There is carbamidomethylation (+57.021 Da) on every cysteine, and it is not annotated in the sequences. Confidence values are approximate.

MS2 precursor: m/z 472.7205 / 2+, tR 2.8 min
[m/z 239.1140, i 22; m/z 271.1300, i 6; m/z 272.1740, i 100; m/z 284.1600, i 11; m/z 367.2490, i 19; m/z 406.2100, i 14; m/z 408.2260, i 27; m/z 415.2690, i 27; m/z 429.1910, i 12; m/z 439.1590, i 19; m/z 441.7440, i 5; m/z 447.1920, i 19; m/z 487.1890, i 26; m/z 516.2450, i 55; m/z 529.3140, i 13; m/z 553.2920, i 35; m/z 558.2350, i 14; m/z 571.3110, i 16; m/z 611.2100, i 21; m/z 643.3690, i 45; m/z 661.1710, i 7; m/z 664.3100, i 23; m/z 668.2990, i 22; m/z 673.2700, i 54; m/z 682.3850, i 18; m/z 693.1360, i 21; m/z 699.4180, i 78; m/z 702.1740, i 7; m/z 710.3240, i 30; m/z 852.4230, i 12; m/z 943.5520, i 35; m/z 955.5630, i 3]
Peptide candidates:
1. AYGHEDPR (fairly confident)
Modified residues: none | Bonds covered: 4 of 7 | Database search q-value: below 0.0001 | Taxon: Flavobacterium johnsoniae | Observed mass: 943.426 Da | Order taken from the database: A1-Y2, G3-H4, P7-R8
Interpreted peaks:
272.1740 → y2
516.2450 → y4
710.3240 → y6
429.1910 → b4
558.2350 → b5
439.1590 → int GHED

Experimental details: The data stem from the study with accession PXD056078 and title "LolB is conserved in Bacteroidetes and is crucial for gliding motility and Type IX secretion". Sample: Flavobacterium johnsoniae. Enzyme: trypsin. Instrument: timsTOF Pro.